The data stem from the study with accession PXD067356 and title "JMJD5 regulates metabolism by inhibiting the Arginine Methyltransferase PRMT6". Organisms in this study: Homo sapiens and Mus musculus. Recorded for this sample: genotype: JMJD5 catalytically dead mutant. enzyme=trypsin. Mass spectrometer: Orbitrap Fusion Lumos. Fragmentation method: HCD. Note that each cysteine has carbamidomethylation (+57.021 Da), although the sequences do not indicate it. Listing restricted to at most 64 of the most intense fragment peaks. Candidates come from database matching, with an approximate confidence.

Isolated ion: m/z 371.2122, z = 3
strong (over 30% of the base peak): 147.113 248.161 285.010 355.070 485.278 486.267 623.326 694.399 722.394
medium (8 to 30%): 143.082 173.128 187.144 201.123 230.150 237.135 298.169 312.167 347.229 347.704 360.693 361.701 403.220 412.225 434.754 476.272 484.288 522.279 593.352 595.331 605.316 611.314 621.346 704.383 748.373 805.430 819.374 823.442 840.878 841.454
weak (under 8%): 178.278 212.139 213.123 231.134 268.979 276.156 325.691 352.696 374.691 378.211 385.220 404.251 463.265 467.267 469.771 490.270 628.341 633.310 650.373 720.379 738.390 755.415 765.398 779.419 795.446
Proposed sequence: [Carbamyl]-VTIRDHVTK
Reliability: highly likely
Molecular formula: C47H82N16O15
Error: +0.2 ppm
Order not fixed by the main ion series: R4-D5
Peak labels:
b1: 143.08
y1: 147.11
y2-H2O: 230.15
y2-NH3: 231.13
y2: 248.16
y3: 347.23
b6-NH3++: 374.69
y6++: 378.21
internal IRD: 385.22
y7++: 434.75
y8-H2O++: 476.27
y4: 484.29
y8++: 485.28
internal TIRD: 486.27
internal IRDH: 522.28
b5-NH3: 611.31
b5: 628.34
y6-NH3: 738.39
b6-NH3: 748.37
y6: 755.42
b6: 765.40